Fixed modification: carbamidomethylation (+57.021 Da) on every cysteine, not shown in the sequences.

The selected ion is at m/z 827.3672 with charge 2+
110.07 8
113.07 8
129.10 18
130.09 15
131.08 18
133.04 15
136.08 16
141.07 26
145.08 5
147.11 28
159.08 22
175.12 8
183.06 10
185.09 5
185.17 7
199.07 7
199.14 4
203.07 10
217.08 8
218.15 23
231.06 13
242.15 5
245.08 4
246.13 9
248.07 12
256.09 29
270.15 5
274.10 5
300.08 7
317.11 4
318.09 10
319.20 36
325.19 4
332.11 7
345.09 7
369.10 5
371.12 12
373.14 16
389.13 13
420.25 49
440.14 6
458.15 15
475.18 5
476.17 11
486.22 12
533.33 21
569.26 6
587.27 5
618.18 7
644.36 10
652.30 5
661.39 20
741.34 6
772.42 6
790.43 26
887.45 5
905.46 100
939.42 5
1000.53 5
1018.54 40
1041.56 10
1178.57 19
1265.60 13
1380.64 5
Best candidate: GTDDSCLN(deam)EQLTTAK (prob. 0.99)
Modified residues: deamidation on N8 | Chemical formula: C65H108N18O30S | Calculated monoisotopic mass: 1652.7199 Da | Share of listed intensity explained: 82% | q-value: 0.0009 | From protein: Protein canopy homolog 4 (LOC118262846, A0A9R0CVD5) | Protein positions: 192-206 | Species: Spodoptera frugiperda | Measured neutral mass: 1652.720 Da | Residues the ladder does not order: G1-T2
Matched peaks:
ion	m/z
y1-H2O	129.10
y1-NH3	130.09
a2	131.08
immonium C(cam)	133.04
b2-H2O	141.07
y1	147.11
b2	159.08
internal-TD-H2O	199.07
internal-DS	203.07
internal-TD	217.08
y2	218.15
internal-DD	231.06
internal-QL	242.15
internal-N(deam)E	245.08
internal-SC	248.07
b3-H2O	256.09
internal-DDS-H2O	300.08
internal-DDS	318.09
y3	319.20
internal-TDD	332.11
b4-H2O	371.12
internal-N(deam)EQ	373.14
b4	389.13
y4	420.25
b5-H2O	458.15
b5	476.17
internal-LN(deam)EQ	486.22
y5	533.33
b6-H2O	618.18
y6-NH3	644.36
y6	661.39
y7-H2O	772.42
y7	790.43
y8-H2O	887.45
y8	905.46
y9-H2O	1000.53
y9	1018.54
y10	1178.57
y11	1265.60
y12	1380.64

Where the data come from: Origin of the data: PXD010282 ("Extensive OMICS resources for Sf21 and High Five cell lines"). The study covers Spodoptera frugiperda and Trichoplusia ni. Experimental condition: strain: Sf21; material: cells; extract: tryptic peptides, high pH reversed-phase prefractionated; method: MaxQuant Andromeda peak list, HCD FTMS. Cleaved with trypsin. The software merged each recognised isotope cluster into one peak at charge 1.